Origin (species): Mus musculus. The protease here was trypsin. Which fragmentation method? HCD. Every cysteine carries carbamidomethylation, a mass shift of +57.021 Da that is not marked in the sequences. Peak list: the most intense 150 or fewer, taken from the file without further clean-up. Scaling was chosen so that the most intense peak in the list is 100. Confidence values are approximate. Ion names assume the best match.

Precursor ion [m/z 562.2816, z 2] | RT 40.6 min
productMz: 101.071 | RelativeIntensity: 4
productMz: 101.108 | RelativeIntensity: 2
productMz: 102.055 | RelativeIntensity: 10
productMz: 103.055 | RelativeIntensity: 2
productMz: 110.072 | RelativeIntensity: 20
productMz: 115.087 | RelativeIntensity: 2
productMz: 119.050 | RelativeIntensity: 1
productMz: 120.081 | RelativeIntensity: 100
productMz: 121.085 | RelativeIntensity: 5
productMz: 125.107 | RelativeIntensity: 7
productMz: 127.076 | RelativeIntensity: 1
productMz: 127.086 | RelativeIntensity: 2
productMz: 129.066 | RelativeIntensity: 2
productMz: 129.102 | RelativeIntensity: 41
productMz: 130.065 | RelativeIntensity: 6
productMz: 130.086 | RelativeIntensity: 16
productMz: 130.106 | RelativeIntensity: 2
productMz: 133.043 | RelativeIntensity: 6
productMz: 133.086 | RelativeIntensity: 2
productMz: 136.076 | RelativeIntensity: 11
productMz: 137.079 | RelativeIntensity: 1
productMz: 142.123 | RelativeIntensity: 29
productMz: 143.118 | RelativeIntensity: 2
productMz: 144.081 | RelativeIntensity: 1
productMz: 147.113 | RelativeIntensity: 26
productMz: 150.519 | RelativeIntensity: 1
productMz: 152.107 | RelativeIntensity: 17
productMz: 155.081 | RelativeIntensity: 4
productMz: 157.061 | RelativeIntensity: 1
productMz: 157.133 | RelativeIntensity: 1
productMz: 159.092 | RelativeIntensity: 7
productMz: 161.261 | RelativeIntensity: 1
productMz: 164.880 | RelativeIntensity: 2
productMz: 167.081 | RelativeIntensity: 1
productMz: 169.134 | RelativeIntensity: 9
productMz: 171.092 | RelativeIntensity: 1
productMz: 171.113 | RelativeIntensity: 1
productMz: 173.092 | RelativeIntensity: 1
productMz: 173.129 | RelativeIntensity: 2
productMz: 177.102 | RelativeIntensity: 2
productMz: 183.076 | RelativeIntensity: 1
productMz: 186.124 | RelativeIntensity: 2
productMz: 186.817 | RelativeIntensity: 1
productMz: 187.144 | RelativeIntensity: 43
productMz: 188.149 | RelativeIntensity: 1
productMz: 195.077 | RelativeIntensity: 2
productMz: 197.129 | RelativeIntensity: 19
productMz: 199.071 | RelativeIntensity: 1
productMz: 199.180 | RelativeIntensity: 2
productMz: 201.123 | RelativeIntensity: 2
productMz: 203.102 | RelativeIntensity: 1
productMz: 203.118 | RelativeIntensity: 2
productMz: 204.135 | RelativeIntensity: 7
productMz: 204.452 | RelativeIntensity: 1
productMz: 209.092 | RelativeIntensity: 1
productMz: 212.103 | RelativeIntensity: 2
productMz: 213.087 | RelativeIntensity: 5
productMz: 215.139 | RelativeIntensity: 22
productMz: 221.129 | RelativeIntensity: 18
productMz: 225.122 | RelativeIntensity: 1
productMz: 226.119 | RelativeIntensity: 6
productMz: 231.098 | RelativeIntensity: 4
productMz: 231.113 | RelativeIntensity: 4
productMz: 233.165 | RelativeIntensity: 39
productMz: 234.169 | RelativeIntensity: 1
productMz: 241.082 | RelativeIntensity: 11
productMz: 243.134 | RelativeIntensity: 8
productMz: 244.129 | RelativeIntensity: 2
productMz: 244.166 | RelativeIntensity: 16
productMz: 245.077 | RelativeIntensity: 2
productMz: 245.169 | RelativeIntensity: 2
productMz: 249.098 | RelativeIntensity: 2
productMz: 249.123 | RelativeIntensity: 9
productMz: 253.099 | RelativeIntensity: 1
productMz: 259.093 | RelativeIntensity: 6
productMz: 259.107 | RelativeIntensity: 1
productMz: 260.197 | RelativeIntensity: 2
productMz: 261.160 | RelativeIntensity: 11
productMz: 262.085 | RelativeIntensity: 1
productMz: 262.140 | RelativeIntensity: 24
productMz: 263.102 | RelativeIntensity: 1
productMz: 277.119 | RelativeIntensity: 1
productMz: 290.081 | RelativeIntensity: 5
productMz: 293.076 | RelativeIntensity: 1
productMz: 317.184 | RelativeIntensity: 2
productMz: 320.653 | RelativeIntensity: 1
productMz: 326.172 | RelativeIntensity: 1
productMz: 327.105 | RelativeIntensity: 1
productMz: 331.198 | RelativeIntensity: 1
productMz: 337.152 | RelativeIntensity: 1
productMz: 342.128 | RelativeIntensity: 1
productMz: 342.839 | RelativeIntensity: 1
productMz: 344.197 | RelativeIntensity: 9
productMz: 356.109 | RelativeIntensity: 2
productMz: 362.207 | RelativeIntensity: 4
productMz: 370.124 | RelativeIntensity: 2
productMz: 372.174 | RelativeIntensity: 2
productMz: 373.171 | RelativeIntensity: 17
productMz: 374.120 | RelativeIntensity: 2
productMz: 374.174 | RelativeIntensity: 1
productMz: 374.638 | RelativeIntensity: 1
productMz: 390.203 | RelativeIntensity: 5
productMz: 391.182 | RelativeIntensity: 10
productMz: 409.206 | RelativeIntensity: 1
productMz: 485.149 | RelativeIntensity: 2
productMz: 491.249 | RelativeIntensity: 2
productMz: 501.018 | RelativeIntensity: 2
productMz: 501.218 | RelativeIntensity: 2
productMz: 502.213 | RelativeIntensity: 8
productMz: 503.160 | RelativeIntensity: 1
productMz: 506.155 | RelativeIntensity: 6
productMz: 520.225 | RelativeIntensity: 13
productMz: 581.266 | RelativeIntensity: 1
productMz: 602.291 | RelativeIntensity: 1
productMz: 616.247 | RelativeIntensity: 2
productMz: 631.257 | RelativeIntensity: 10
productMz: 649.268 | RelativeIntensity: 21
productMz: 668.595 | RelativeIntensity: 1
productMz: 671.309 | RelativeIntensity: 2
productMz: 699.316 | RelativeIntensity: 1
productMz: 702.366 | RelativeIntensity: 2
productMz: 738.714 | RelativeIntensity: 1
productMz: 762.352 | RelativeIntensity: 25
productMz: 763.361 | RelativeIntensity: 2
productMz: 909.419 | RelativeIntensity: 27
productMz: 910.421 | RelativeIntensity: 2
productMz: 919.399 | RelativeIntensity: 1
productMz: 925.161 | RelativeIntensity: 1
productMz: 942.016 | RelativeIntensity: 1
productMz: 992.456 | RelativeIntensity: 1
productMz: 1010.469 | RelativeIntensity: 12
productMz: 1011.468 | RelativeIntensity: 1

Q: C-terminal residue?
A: Lysine, symbol K.

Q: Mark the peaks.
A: 101.108 = immonium K, 102.055 = immonium E, 120.081 = immonium F, 121.085 = immonium F M+1, 129.102 = y1-H2O, 130.086 = y1-NH3, 130.106 = y1-H2O M+1, 147.113 = y1, 187.144 = a2, 188.149 = a2 M+1, 197.129 = b2-H2O, 215.139 = b2, 221.129 = int TF-CO, 225.122 = int LE-H2O, 231.098 = int EE-CO, 231.113 = int TF-H2O, 233.165 = int FL-CO, 234.169 = int FL-CO M+1, 241.082 = int EE-H2O, 243.134 = int LE, 244.129 = y2-H2O, 245.077 = int ED, 249.123 = int TF, 259.093 = int EE, 261.160 = int FL, 262.140 = y2, 344.197 = b3-H2O, 356.109 = int EED-H2O, 362.207 = b3, 372.174 = int LEE, 373.171 = y3-H2O, 374.120 = int EED, 374.174 = y3-H2O M+1, 390.203 = int FLE, 391.182 = y3, 491.249 = int TFLE, 501.218 = int LEEE, 502.213 = y4-H2O, 503.160 = int EEED, 520.225 = y4, 631.257 = y5-H2O, 649.268 = y5, 762.352 = y6, 763.361 = y6 M+1, 909.419 = y7, 910.421 = y7 M+1, 992.456 = y8-H2O, 1010.469 = y8, 1011.468 = y8 M+1

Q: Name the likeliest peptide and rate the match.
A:
1) LTFLEEEDK (99%)

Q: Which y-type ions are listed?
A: y1, y2, y3, y4, y5, y6, y7 and y8.

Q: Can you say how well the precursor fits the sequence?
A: From the calculated m/z, 562.2795, an error of +3.7 ppm follows.

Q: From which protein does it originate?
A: Dipeptidyl peptidase 3 (Dpp3, Q99KK7), residues 424 to 432 (not unique: other genes encoding it, 1).

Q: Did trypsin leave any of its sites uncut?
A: Zero.